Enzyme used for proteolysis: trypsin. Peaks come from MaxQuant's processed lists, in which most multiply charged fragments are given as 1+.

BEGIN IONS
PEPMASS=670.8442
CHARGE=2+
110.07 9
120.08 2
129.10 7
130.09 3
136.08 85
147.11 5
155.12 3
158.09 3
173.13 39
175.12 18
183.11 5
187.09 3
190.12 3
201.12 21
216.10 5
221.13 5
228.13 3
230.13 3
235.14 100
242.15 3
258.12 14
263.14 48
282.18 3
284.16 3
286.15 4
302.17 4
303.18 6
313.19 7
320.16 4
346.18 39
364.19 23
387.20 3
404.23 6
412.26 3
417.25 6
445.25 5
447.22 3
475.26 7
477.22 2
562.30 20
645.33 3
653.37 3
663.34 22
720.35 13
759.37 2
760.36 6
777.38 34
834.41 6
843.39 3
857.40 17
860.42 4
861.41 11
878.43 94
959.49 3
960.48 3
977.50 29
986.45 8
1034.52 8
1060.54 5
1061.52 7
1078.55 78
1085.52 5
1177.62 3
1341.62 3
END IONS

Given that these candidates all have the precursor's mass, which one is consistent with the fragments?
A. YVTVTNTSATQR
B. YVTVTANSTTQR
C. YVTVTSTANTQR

A, i.e. YVTVTNTSATQR.

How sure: 99%
Peaks accounted for:
235.14	a2
878.43	y8
136.08	Y immonium
1078.55	y10
263.14	b2
173.13	internal-VT-CO
346.18	b3-H2O
777.38	y7
977.50	y9
364.19	b3
663.34	y6
201.12	internal-VT
562.30	y5
175.12	y1
861.41	y8-NH3
1061.52	y10-NH3
475.26	y4
760.36	y7-NH3
404.23	y3
303.18	y2
216.10	internal-TN
1060.54	y10-H2O
445.25	b4-H2O
183.11	internal-VT-H2O
860.42	y8-H2O
302.17	internal-TVT
286.15	y2-NH3
1177.62	y11
959.49	y9-H2O
387.20	y3-NH3
645.33	y6-H2O
960.48	y9-NH3
284.16	internal-TVT-H2O
158.09	y1-NH3
759.37	y7-H2O